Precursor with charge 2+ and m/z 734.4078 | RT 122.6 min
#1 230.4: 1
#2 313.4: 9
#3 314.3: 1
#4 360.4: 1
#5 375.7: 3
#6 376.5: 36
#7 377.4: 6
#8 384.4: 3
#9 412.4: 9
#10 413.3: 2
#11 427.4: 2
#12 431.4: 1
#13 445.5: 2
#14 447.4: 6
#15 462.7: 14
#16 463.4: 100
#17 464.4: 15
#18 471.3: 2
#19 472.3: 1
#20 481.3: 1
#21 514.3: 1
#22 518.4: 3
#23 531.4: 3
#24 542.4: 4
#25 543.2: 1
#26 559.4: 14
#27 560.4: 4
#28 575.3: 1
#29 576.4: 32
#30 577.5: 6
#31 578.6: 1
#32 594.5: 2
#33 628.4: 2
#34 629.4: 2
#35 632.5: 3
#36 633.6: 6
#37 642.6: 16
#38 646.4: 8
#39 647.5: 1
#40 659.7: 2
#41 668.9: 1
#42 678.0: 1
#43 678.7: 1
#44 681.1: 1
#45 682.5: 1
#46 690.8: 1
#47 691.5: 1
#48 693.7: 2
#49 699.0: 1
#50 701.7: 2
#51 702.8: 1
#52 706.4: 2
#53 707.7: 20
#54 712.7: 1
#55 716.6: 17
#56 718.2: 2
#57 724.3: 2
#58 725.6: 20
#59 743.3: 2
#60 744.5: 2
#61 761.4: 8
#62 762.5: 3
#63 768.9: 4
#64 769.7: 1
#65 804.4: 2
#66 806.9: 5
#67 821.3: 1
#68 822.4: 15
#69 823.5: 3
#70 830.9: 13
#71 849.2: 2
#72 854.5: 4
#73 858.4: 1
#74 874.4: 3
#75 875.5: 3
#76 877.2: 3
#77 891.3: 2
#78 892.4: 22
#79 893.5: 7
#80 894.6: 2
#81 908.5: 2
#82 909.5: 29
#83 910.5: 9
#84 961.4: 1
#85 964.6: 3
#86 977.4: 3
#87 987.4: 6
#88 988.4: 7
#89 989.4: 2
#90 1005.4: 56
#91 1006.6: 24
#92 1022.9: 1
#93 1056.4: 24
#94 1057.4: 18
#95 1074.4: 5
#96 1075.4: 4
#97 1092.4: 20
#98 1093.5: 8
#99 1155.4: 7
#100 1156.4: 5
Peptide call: LAQVFSDMISK(+229.16) [high]
PTMs: a TMT 6/10/11-plex tag on K11
Chemical formula: C63[13C]4H111N14[15N]O19S
Share of listed intensity explained: 78%
Organism: Mus musculus
Order not fixed by the main ion series: L1-A2
Fragment ions: 313.4 (b3), 376.5 (y1), 377.4 (y1 M+1), 412.4 (b4), 413.3 (b4 M+1), 463.4 (y2), 464.4 (y2 M+1), 531.4 (a5), 542.4 (b5-17), 543.2 (b5-17 M+1), 559.4 (b5), 560.4 (b5 M+1), 576.4 (y3), 577.5 (y3 M+1), 628.4 (b6-18), 629.4 (b6-17), 642.6 (y9^2), 646.4 (b6), 647.5 (b6 M+1), 707.7 (y4), 725.6 (prec-18^2), 743.3 (b7-18), 761.4 (b7), 762.5 (b7 M+1), 804.4 (y5-18), 822.4 (y5), 823.5 (y5 M+1), 874.4 (b8-18), 875.5 (b8-17), 892.4 (b8), 893.5 (b8 M+1), 909.5 (y6), 910.5 (y6 M+1), 987.4 (b9-18), 988.4 (b9-17), 989.4 (b9-17 M+1), 1005.4 (b9), 1006.6 (b9 M+1), 1056.4 (y7), 1057.4 (y7 M+1), 1074.4 (b10-18), 1092.4 (b10), 1093.5 (b10 M+1)

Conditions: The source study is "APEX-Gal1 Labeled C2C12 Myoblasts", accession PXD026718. Taxon: Mus musculus. Lysate methanol-precipitated, dissolved in urea, reduced with TCEP, alkylated with iodoacetamide, biotinylated proteins enriched on streptavidin beads, trypsin digested, TMT labeled and pooled; EASY PepMap RSLC C18 nanoLC on Orbitrap Fusion Tribrid. Recorded for this sample: strain: C2C12; material: myoblast cells; treatment: APEX-galectin-1 proximity labeling; extract: streptavidin enrichment of biotinylated proteins. The protease here was trypsin. Instrument: Orbitrap Fusion (fragmentation by CID). The fragment scans are low resolution (about ±0.5 m/z).